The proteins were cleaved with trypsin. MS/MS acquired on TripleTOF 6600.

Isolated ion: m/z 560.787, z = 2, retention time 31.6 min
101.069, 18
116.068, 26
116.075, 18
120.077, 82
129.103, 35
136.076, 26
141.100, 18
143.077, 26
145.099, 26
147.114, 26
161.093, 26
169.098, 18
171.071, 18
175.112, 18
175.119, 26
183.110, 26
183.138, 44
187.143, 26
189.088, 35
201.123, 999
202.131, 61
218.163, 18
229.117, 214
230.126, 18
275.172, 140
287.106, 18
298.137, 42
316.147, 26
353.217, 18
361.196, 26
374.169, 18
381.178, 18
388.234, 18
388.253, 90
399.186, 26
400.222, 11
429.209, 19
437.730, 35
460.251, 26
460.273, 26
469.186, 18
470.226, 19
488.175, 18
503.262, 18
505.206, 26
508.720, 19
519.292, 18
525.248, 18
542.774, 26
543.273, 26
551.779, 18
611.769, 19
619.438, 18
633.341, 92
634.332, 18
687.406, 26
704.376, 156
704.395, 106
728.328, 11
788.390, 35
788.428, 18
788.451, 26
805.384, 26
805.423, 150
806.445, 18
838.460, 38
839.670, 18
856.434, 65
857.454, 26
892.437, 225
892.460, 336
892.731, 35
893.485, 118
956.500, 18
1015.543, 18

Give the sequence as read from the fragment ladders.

The precursor m/z of 560.787 at charge 2+ translates to a neutral mass of 1119.559 Da.

Starting from water plus a proton (19.018), the y series reads from the C-terminus:
y1 147.114: +128.096 = K
y ion 275.172: +128.058 = a gap that fits Q, or A + G (order open)
y ion 388.253: +113.081 = L/I
y ion 519.292: +131.039 = M
y ion 633.341: +114.049 = N
y ion 704.376: +71.035 = A
y ion 805.423: +101.047 = T
y ion 892.460: +87.037 = S
Delta (MH+ - last y): 228.11 = a gap that fits D + L/I, or E + V, or M + P (order open)

Starting from a proton (1.007), the b series reads from the N-terminus:
b2 229.117: +228.110 = a gap that fits D + L/I, or E + V, or M + P (order open)
b3 316.147: +87.030 = S

Partial sequence: {228.110}STANML{128.058}K. Mass does not tell L from I, so L stands for either.

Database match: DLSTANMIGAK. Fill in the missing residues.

DL weighs 228.111, for the gap of 228.110.
GA weighs 128.059, for the gap of 128.058.
Peptide mass: 1119.559 Da (calculated).

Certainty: 99%
Peak identities:
201.123 a2+
892.460 y9+
229.117 b2+
704.376 y7+
805.423 y8+
275.172 y3+
633.341 y6+
388.253 y4+
298.137 b3-H2O+
129.103 y1-H2O+
189.088 internal-ST
437.730 y9-H2O++
788.390 y8-NH3+
147.114 y1+
161.093 internal-ST-CO
316.147 b3+
399.186 b4-H2O+
470.226 b5-H2O+
374.169 internal-STAN
503.262 y10++
519.292 y5+
551.779 prec-H2O++